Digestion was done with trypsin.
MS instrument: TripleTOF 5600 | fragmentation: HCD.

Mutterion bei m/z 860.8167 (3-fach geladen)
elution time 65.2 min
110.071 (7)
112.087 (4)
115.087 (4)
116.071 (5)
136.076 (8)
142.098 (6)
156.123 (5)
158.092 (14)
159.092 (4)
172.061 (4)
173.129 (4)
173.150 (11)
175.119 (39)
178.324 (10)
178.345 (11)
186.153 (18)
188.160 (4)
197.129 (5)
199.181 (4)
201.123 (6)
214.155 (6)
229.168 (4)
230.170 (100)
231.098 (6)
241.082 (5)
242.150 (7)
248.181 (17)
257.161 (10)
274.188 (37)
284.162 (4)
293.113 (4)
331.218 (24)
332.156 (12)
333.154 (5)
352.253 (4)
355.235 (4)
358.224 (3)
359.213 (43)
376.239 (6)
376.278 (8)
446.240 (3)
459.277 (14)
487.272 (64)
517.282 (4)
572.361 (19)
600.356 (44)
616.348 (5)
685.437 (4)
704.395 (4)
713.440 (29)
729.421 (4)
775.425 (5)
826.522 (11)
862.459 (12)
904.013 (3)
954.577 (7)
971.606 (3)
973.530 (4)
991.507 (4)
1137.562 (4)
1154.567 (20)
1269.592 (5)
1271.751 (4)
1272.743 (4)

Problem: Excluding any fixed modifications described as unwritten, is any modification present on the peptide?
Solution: Yes, the peptide has a TMT 6/10/11-plex tag on the N-terminus and a TMT 6/10/11-plex tag on K7.

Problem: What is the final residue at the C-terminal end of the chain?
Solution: Arginine, symbol R.

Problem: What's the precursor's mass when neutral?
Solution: 2579.428 Da, the result of (m/z minus 1.00728) times 3.

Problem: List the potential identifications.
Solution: {"(+229.16)-EQILLQK(+229.16)DYESASLTEVR": 0.99}

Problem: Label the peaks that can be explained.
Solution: 112.087 = imm(R-NH3), 136.076 = imm(Y), 158.092 = y1-NH3, 173.129 = int(SL-CO), 175.119 = y1, 201.123 = int(SL), 214.155 = int(QI-CO), 230.170 = intact tag, 231.098 = int(TE), 242.150 = int(QI), 257.161 = y2-NH3, 274.188 = y2, 293.113 = int(YE), 331.218 = a1, 355.235 = int(QIL), 359.213 = b1, 459.277 = a2, 487.272 = b2, 572.361 = a3, 600.356 = b3, 704.395 = y6, 713.440 = b4, 775.425 = y7, 826.522 = b5, 862.459 = y8, 954.577 = b6, 973.530 = b13-H2O 2+, 991.507 = y9, 1154.567 = y10, 1269.592 = y11

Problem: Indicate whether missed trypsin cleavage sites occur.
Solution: The enzyme failed to cut after K7, giving a count of 1.

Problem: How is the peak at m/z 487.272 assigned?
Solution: m/z 487.272 = b2; the first 2 residues (EQ), charge 1+.

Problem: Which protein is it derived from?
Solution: Alpha-actinin-2 (ACTN2, P35609), residues 421 to 438.